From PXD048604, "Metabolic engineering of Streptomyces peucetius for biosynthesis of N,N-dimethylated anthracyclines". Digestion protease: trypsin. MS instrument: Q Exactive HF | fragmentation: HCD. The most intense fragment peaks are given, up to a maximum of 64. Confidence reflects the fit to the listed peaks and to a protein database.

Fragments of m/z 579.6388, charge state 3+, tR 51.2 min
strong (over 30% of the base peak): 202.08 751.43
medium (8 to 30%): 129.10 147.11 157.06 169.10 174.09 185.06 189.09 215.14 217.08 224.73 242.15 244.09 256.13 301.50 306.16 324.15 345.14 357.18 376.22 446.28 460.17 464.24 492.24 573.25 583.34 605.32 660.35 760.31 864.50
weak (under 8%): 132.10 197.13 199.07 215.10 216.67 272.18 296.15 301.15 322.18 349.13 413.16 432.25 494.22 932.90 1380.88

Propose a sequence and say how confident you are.
SNVDTDQIIPAHWLK, probability 99%

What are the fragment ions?
- 751.43: y6+
- 202.08: b2+
- 864.50: y7+
- 492.24: internal PAHW
- 244.09: internal DQ
- 583.34: y4+
- 605.32: internal PAHWL
- 189.09: internal DT-CO
- 446.28: y3+
- 217.08: internal DT
- 306.16: internal PAH
- 460.17: internal DTDQ
- 376.22: y6++
- 185.06: b2-NH3+
- 324.15: internal HW
- 345.14: internal TDQ
- 760.31: b7+
- 129.10: y1-H2O+
- 147.11: y1+
- 242.15: internal QI
- 357.18: internal DQI
- 169.10: internal PA
- 174.09: a2+
- 301.15: b3+
- 215.10: internal VD
- 199.07: internal DT-H2O